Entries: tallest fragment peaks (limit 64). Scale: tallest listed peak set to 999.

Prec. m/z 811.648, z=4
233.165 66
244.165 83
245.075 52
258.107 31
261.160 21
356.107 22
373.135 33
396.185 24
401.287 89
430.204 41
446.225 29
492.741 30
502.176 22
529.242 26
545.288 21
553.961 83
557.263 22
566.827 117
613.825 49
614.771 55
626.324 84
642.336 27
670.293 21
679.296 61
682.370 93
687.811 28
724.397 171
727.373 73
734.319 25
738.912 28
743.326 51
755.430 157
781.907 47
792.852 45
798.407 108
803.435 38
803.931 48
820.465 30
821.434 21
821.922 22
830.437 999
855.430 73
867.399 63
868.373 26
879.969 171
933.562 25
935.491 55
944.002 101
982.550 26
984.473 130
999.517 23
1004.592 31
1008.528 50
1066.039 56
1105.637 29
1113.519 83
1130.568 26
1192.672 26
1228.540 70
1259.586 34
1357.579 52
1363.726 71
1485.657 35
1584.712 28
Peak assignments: {"401.287": "y3", "566.827": "y9^2+", "724.397": "y12^2+", "781.907": "y13^2+", "830.437": "y14^2+", "553.961": "y14^3+", "879.969": "y15^2+", "944.002": "y16^2+", "1008.528": "y17^2+", "1066.039": "y18^2+", "1130.568": "y19^2+", "430.204": "b4", "626.324": "b6", "727.373": "b7", "798.407": "b8", "855.430": "b9", "984.473": "b10", "492.741": "b10^2+", "1113.519": "b11", "557.263": "b11^2+", "1228.540": "b12", "614.771": "b12^2+", "1357.579": "b13", "679.296": "b13^2+", "1485.657": "b14", "743.326": "b14^2+", "1584.712": "b15", "792.852": "b15^2+", "821.434": "y14-H2O^2+", "821.922": "y14-NH3^2+", "935.491": "y16-NH3^2+", "999.517": "y17-H2O^2+", "670.293": "b13-H2O^2+", "734.319": "b14-H2O^2+", "233.165": "internal IF-CO", "245.075": "internal ED", "258.107": "internal EQ", "261.160": "internal IF", "373.135": "internal DEQ", "502.176": "internal EDEQ"}
Match: SGERPVTAGEEDEQVPDSIDAREIFDLIR
Confidence in the match: very high
Backbone bonds with an ion: 15 of 28
Order not shown by the fragments: S1-R4, P5-V6, S18-D20, A21-D26, L27-R29

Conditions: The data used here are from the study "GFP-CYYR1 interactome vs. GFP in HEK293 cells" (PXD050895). Species sampled: Homo sapiens. Recorded for this sample: strain: HEK293; material: cell lysate; extract: GFP-Trap affinity pull-down. The protease used was trypsin. Acquisition: HCD on Q Exactive HF-X.